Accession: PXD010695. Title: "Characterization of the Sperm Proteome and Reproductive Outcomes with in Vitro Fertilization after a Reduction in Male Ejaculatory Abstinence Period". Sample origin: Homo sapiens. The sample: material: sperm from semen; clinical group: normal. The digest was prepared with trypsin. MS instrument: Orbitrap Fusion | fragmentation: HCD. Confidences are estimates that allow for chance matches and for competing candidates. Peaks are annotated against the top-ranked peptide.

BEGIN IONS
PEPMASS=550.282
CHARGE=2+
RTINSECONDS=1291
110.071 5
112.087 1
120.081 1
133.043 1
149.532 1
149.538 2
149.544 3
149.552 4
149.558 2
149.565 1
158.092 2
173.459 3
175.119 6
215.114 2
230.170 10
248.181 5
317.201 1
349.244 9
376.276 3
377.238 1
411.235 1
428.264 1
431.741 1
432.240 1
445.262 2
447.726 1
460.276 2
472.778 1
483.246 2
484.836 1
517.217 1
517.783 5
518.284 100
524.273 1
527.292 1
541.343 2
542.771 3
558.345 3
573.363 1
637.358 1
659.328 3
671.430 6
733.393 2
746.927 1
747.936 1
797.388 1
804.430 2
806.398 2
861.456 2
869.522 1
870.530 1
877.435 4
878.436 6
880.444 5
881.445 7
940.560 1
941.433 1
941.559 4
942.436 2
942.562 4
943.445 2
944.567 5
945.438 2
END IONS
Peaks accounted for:
p-CH4SO^2	518.28
whole tag	230.17
a1	349.24
y1	175.12
y6-CH4SO	659.33
y1-NH3	158.09
y2-NH3	215.11
b4-CH4SO	733.39
b5-CH4SO	804.43
b2-CH4SO	460.28
b3-CH4SO	573.36
b1	377.24
imm(R-NH3)	112.09
imm(F)	120.08
b3	637.36
imm(C(cam))	133.04
b4	797.39
b2	524.27
Candidates, best first:
- [TMT6plex]-FM[Oxidation]LC[Carbamidomethyl]AGR: 90%
Mods: a TMT 6/10/11-plex tag on the N-terminus, oxidation on M2 and carbamidomethylation on C4 | Calculated mass: 1098.5517 Da | Explained intensity: 56% | Protein's organism: Homo sapiens | Precursor neutral mass: 1098.549 Da | Stretches of unproven order: A5-G6
Likely co-fragmented peptide: [TMT6plex]-SQLLPVGR [z=2] - y4 428.26, b2 445.26, y5 541.34, b3 558.35, b4 671.43